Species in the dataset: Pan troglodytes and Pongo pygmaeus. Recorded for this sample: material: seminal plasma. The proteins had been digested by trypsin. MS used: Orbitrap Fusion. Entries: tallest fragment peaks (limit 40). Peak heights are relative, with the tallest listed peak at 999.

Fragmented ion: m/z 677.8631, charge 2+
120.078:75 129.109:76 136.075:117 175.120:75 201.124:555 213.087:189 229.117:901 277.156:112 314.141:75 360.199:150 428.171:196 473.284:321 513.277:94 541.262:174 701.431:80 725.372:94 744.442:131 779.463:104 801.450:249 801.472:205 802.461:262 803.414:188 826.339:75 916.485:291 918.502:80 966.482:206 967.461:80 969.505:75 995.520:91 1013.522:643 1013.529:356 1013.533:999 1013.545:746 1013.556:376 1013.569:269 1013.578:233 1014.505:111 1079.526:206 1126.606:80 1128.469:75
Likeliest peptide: DLLPDTNIIANR
Confidence: high, 99%
Modified residues: none | Precursor mass error: -10.0 ppm | Intensity explained: 41% | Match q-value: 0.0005 | Measured neutral mass: 1353.712 Da
Identified fragments: 175.120 y1 | 360.199 y3 | 473.284 y4 | 801.450 y7 | 916.485 y8 | 1013.533 y9 | 1126.606 y10 | 229.117 b2 | 995.520 y9-H2O | 201.124 a2 | 541.262 int. PDTNI